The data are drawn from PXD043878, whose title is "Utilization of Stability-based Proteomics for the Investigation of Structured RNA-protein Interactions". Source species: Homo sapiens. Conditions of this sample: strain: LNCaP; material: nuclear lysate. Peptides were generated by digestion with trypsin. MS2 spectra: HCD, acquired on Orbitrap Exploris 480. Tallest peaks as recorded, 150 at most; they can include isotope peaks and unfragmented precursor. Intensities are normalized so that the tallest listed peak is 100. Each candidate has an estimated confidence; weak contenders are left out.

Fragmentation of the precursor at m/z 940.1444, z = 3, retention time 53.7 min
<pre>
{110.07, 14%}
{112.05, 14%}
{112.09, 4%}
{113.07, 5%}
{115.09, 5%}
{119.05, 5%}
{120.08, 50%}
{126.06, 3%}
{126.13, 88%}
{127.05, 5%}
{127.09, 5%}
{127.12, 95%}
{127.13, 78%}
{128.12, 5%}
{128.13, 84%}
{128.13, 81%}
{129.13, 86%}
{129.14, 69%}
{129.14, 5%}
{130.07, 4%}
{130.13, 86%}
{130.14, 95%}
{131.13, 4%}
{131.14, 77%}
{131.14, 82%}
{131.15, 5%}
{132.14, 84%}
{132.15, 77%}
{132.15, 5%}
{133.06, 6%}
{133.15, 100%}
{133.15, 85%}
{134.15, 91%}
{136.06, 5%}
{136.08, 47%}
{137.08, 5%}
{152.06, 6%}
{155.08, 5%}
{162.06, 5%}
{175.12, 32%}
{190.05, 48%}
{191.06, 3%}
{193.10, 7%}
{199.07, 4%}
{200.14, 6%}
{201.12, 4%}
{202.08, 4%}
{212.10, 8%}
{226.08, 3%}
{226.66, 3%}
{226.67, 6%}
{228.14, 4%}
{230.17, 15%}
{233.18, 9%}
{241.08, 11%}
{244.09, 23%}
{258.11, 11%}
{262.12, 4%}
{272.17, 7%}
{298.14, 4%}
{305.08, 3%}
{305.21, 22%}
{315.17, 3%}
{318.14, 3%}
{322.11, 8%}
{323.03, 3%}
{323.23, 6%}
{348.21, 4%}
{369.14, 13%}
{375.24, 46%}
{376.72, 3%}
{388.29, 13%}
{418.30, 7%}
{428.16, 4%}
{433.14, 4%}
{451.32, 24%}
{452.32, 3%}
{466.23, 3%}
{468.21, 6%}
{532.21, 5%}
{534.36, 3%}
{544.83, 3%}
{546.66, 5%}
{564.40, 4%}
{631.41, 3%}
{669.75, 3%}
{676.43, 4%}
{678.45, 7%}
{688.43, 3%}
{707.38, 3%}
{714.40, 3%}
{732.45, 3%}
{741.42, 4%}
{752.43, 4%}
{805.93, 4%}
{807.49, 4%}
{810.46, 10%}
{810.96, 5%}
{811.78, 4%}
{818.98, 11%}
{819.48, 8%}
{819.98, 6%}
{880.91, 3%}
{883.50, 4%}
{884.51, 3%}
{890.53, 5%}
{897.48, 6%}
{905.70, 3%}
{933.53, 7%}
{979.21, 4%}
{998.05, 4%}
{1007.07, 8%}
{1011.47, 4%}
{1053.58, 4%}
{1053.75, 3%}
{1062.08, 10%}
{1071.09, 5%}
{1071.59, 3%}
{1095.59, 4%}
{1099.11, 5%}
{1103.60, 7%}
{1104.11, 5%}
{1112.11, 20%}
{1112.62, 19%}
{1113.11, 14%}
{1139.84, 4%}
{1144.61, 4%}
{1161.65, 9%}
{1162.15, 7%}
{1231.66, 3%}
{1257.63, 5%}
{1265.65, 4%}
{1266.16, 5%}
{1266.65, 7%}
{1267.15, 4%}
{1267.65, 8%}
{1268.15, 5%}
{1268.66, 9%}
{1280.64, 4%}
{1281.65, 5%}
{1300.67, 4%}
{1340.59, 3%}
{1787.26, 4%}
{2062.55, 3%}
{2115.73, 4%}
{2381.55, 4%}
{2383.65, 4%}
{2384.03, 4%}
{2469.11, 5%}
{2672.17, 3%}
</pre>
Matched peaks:
175.12  y1
375.24  y3
818.98  y11^2+
883.50  y12^2+
190.05  b1
305.08  b2
433.14  b3
532.21  b4
810.46  y11-NH3^2+
998.05  y14-NH3^2+
1062.08  y15-NH3^2+
241.08  b2-CH4SO
369.14  b3-CH4SO
468.21  b4-CH4SO
162.06  a1
112.09  imm(R-NH3)
120.08  imm(F)
305.21  whole tag
126.13  reporter ion
127.12  reporter ion
127.13  reporter ion
128.12  reporter ion
128.13  reporter ion
128.13  reporter ion
129.13  reporter ion
129.14  reporter ion
129.14  reporter ion
130.13  reporter ion
130.14  reporter ion
131.13  reporter ion
131.14  reporter ion
131.14  reporter ion
131.15  reporter ion
132.14  reporter ion
132.15  reporter ion
132.15  reporter ion
133.15  reporter ion
133.15  reporter ion
134.15  reporter ion
191.06  b1 iso1
810.96  y11-NH3^2+ iso1
819.48  y11^2+ iso1
819.98  y11^2+ iso2
Proposed sequence: [Acetyl]-M[Oxidation]DQVM[Oxidation]QFVEPSRQFVK[TMTpro]DSIR
Conf.: high, 90%
PTMs: acetylation on the N-terminus, oxidation on M1, oxidation on M5 and a TMTpro tag on K16
Elemental formula: C116[13C]7H197N31[15N]2O38S2
Theoretical neutral mass: 2817.4114 Da
Bonds covered: 8 of 19
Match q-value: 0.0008
Source protein: Protein transport protein Sec61 subunit gamma (SEC61G, P60059)
Residues: 1-20
Taxon: Homo sapiens
Neutral mass: 2817.411 Da
Order not shown by the fragments: M5-V8, P10-D17, S18-I19